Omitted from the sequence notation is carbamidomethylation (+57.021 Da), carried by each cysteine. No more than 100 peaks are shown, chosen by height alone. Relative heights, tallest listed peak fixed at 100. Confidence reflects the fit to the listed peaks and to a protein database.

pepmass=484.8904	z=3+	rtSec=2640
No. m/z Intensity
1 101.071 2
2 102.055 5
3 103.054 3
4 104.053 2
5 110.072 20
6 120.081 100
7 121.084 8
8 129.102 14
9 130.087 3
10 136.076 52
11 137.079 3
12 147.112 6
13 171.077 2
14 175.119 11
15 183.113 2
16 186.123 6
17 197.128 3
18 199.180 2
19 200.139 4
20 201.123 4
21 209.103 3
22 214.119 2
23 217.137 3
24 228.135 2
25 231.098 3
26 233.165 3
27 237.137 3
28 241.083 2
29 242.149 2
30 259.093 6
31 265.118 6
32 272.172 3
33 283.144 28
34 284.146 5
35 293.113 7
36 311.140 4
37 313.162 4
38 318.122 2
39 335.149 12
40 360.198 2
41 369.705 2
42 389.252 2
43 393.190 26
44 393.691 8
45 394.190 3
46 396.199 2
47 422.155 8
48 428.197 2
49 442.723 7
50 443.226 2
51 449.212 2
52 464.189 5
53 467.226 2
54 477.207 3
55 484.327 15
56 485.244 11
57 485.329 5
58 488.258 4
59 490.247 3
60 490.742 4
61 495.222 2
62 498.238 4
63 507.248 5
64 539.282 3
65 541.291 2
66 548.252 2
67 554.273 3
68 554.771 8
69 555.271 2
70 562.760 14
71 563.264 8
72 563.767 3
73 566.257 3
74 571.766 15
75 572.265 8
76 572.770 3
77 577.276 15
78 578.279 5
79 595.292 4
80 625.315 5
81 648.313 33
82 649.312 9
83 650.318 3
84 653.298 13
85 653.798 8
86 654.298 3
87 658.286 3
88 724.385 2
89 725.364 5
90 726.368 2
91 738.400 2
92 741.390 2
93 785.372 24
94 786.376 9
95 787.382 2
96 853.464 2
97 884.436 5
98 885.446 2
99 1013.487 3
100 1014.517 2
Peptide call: FYEEVHALECR
Est. probability: 0.99
PTMs: only the fixed ones; Formula: C64H93N17O20S; Calculated monoisotopic mass: 1451.6503 Da; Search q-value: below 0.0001; Order taken from the database: none
Matched peaks: 102.055 Imm-E | 110.072 Imm-H | 120.081 Imm-F | 121.084 Imm-F isotope | 136.076 Imm-Y | 137.079 Imm-Y isotope | 175.119 y(1) | 209.103 int HA | 231.098 int EE-CO | 237.137 int VH | 241.083 int EE-H2O | 259.093 int EE | 265.118 int YE-CO | 283.144 a(2) | 284.146 a(2) isotope | 293.113 int YE | 311.140 b(2) | 318.122 y(2)-NH3 | 335.149 y(2) | 393.190 y(6)++ | 393.691 y(6)++ isotope | 394.190 y(6)++ 2nd isotope | 422.155 int YEE | 442.723 y(7)++ | 443.226 y(7)++ isotope | 464.189 y(3) | 495.222 int EEVH | 498.238 y(8)-H2O++ | 507.248 y(8)++ | 562.760 y(9)-H2O++ | 563.264 y(9)-H2O++ isotope | 563.767 y(9)-H2O++ 2nd isotope | 571.766 y(9)++ | 572.265 y(9)++ isotope | 572.770 y(9)++ 2nd isotope | 577.276 y(4) | 578.279 y(4) isotope | 648.313 y(5) | 649.312 y(5) isotope | 650.318 y(5) 2nd isotope | 653.298 y(10)++ | 653.798 y(10)++ isotope | 654.298 y(10)++ 2nd isotope | 785.372 y(6) | 786.376 y(6) isotope | 787.382 y(6) 2nd isotope | 884.436 y(7) | 885.446 y(7) isotope | 1013.487 y(8)

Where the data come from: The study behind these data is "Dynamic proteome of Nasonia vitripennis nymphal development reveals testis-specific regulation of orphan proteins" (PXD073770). The specimen is from Nasonia vitripennis. Cleavage enzyme: trypsin. Instrument = Q Exactive HF.